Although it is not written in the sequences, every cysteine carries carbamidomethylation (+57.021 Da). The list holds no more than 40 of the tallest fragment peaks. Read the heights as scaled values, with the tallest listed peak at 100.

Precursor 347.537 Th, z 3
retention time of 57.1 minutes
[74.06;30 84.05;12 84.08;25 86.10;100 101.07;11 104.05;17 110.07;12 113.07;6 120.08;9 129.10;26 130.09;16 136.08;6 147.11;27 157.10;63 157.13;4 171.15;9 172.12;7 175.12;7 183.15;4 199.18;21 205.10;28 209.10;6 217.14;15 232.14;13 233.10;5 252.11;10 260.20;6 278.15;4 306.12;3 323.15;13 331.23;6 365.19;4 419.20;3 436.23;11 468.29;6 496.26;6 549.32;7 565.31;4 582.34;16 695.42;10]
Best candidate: TMLINHALK
How sure: 0.99
Modified residues: none
Elemental formula: C46H81N13O12S
Source protein: Origin recognition complex subunit 4 (ORC4, O43929)
Residues: 74-82
Residues whose order the peaks leave open: T1-M2
Marked peaks: L/I immonium (86.10), y1(2+) (74.06), a2 (205.10), y1 (147.11), y1-H2O (129.10), K-NH3 immonium (84.08), M immonium (104.05), y1-NH3 (130.09), y5 (582.34), int. NHA (323.15), H immonium (110.07), int. INHA (436.23), int. NH (252.11), y6 (695.42), y3 (331.23), y4 (468.29), int. HA (209.10), y2 (260.20), b2 (233.10), y5-NH3 (565.31), int. INH (365.19)

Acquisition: This one is from Homo sapiens. Sample details: material: cell line; strain: CAOV3. The digestion used trypsin. MS/MS fragmentation: HCD.